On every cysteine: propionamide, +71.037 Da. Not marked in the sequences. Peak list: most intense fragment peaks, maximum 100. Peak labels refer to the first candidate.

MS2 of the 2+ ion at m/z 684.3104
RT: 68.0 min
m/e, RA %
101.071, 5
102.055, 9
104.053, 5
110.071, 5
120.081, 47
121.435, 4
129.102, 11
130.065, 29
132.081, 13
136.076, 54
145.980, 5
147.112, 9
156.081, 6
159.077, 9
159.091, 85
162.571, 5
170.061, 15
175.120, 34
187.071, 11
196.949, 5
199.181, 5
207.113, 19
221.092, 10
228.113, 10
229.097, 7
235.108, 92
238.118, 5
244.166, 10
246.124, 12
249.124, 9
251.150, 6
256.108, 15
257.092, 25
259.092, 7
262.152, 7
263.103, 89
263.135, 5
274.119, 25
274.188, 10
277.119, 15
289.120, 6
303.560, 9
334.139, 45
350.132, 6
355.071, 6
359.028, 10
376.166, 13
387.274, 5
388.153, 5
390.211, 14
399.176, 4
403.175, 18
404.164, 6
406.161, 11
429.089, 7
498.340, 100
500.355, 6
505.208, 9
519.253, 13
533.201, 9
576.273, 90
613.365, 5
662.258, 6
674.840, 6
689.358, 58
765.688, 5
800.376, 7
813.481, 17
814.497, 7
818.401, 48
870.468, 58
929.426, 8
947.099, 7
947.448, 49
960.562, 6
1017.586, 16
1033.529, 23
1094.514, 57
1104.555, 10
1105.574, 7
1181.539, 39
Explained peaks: y1 +R (175.12); y2 +S (262.15); y3 +Q (390.21); y4 +E (519.25); y5 +G (576.27); y6 +L (689.36); y7 +E (818.40); y8 +E (947.45); y9 +F (1094.51); y10 +S (1181.54); b2 +WS (274.12); y8-H2O (929.43); b2-H2O (256.11); b3-H2O (403.18); a2 (246.12); internal-FEE-H2O (388.15); internal-FEE (406.16); immonium Q (101.07); immonium E (102.06); immonium F (120.08); immonium W (159.09)
Proposed peptide: WSFEELGEQSR 90%
Monoisotopic mass: 1366.6153 Da
Precursor error: -6.6 ppm
Bonds covered: 10 of 10
Further peaks fit a co-eluting peptide: DFAYGEADPLIR (2+), giving b2 (263.10); b3 (334.14); y4 (498.34); y5 (613.37); y8 (870.47); y9 (1033.53)

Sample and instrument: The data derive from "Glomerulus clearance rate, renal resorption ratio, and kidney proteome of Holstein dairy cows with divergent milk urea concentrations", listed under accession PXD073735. The sample was sourced from Bos taurus. Sample details: strain: German Holstein; material: kidney cortex and medulla; medium: total mixed ration, 15% crude protein. Digested with trypsin. The peptides were measured on Q Exactive HF.